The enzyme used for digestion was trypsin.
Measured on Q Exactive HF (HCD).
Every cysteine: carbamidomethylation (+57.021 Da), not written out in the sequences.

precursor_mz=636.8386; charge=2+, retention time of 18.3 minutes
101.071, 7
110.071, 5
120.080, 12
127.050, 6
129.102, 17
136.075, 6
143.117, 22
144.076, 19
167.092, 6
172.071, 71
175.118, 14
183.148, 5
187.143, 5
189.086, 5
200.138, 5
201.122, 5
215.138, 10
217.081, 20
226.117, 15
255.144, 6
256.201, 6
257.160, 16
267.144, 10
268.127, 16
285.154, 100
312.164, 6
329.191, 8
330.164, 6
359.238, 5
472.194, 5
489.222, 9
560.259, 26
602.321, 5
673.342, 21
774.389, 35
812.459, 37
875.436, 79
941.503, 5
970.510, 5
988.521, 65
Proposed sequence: NGLLTTIACGPR 99%
Precursor mass error: -2.3 ppm
Bond coverage: 9 of 11
Residues whose order the peaks leave open: N1-G2, G10-P11
Peak annotations: 175.118 (y1 +R), 329.191 (y3 +GP), 489.222 (y4 +C), 560.259 (y5 +A), 673.342 (y6 +I), 774.389 (y7 +T), 875.436 (y8 +T), 988.521 (y9 +L), 172.071 (b2 +NG), 285.154 (b3 +L), 255.144 (y2-17), 312.164 (y3-17), 472.194 (y4-17), 970.510 (y9-18), 267.144 (b3-18), 268.127 (b3-17), 144.076 (a2), 257.160 (a3), 187.143 (int. LT-28), 215.138 (int. LT)